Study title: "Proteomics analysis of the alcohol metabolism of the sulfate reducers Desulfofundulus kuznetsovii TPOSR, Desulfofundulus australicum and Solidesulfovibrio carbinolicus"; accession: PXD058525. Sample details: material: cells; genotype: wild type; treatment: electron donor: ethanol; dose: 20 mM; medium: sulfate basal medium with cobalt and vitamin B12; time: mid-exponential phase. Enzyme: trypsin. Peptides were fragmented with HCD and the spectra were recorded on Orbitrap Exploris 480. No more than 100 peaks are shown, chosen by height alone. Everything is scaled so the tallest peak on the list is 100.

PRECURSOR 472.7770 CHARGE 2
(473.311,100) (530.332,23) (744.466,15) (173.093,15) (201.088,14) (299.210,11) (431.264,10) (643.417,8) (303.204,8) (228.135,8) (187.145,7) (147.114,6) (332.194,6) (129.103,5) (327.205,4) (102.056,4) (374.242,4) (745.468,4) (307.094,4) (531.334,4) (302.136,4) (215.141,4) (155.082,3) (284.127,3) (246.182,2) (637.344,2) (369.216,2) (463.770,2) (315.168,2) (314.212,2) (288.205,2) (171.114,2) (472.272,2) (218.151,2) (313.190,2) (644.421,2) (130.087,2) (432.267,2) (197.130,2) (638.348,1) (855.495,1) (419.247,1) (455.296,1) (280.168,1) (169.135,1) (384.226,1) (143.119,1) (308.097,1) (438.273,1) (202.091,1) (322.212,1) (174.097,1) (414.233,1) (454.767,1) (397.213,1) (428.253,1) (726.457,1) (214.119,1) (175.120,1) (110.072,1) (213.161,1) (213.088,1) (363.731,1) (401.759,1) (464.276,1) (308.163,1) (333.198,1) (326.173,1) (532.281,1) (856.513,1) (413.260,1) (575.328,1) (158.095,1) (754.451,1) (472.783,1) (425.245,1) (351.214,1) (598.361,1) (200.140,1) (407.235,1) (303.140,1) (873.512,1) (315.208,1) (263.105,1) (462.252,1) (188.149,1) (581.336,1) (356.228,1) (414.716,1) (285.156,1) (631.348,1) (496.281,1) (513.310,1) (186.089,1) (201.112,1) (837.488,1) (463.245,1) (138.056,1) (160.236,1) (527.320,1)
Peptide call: AETIVVNAK
Probability correct: 0.99
Lower-ranked matches: nothing close
Modified residues: none
Calculated mass: 943.5338 Da
Mass error: +5.9 ppm
Protein: Gamma-glutamyl phosphate reductase (proA, A0A4P6HM51)
Annotation:
102.056: immonium E
129.103: y(1)-H2O
130.087: y(1)-NH3
147.114: y(1)
158.095: internal NA-CO
173.093: a(2)
174.097: a(2) iso1
186.089: internal NA
187.145: internal TI-CO
188.149: internal TI-CO iso1
197.130: internal TI-H2O
200.140: y(2)-H2O
201.088: b(2)
202.091: b(2) iso1
213.161: internal IV
214.119: internal VN
215.141: internal TI
218.151: y(2)
284.127: b(3)-H2O
285.156: internal VNA
302.136: b(3)
303.140: b(3) iso1
313.190: internal VVN
315.168: y(3)-NH3
322.212: y(6)++
332.194: y(3)
333.198: y(3) iso1
363.731: y(7)-H2O++
384.226: internal VVNA
397.213: b(4)-H2O
414.233: y(4)-NH3
428.253: y(8)-H2O++
431.264: y(4)
432.267: y(4) iso1
463.770: prec-H2O++
464.276: prec-H2O++ iso1
496.281: b(5)-H2O
513.310: y(5)-NH3
530.332: y(5)
531.334: y(5) iso1
643.417: y(6)
644.421: y(6) iso1
726.457: y(7)-H2O
744.466: y(7)
745.468: y(7) iso1
855.495: y(8)-H2O
873.512: y(8)